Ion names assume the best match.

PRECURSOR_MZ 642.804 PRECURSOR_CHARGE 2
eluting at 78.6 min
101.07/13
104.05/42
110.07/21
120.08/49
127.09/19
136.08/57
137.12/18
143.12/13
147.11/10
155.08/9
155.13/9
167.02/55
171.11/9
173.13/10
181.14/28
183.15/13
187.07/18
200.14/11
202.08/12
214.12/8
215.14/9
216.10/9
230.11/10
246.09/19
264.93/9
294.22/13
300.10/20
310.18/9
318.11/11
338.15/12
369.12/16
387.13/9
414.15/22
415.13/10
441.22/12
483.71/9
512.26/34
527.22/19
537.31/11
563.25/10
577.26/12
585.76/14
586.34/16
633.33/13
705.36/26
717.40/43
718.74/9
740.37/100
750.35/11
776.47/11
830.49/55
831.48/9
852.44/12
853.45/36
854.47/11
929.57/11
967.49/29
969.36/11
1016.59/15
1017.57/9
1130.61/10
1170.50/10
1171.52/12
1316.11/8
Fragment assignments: {"104.05": "immonium M", "181.14": "y_1", "187.07": "b_2", "300.10": "b_3-H2O", "310.18": "y_2", "318.11": "b_3", "414.15": "b_4-H2O", "415.13": "b_4-NH3", "441.22": "y_3", "512.26": "y_4", "527.22": "b_5-H2O", "740.37": "y_6", "853.45": "y_7", "967.49": "y_8"}
Top candidate: EGMNIVEAMER(+6), near certain, 99%
PTMs: a heavy SILAC label on R11 | Calculated mass: 1283.5945 Da | Explained intensity: 33% | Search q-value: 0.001 | Taxon: Homo sapiens

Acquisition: The material is from Homo sapiens. The sample: strain: SNU-1; material: cells; health: stomach cancer; fraction: fraction 7. Protease used: trypsin. Run on Q Exactive, fragmented with HCD.